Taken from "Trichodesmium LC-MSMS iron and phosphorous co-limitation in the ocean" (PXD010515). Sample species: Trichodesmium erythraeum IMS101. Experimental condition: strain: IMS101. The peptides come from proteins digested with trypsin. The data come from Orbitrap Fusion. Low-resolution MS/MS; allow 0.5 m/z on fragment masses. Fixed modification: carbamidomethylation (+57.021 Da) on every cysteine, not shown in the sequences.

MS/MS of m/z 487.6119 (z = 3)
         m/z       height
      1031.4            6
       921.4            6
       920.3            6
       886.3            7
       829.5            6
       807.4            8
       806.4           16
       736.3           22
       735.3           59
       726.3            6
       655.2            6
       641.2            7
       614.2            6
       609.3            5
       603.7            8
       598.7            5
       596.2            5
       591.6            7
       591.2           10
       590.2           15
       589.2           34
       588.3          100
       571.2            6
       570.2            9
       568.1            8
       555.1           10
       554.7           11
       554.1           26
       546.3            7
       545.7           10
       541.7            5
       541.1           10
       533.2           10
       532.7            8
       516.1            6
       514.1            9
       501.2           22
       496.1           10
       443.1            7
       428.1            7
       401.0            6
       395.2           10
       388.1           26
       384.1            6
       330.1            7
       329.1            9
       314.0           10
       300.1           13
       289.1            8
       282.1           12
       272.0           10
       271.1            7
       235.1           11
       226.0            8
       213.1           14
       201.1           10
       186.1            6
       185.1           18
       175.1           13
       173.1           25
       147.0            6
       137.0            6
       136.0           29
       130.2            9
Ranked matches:
- IVSIQNAFSLVNR, probability 99%
Modifications: none
Molecular formula: C65H109N19O19
Protein: Protein tas (Tery_2669, Q111G2)
Location: 200-212
Precursor neutral mass: 1459.814 Da
Order not fixed by the main ion series: I1-V2, I4-Q5
Labelled peaks: y1 = 175.1, a2 = 185.1, b2 = 213.1, y2-NH3 or a3 = 272.0, b3-H2O = 282.1, y2 = 289.1, b3 = 300.1, y3 = 388.1, b8-H2O++ = 428.1, y4 = 501.2, b5 = 541.1, y5-H2O = 570.2, y5 = 588.3, y5 iso1 = 589.2, b6 = 655.2, b7 = 726.3, y6 = 735.3, y6 iso1 = 736.3, y7 = 806.4, y7 iso1 = 807.4, y8 = 920.3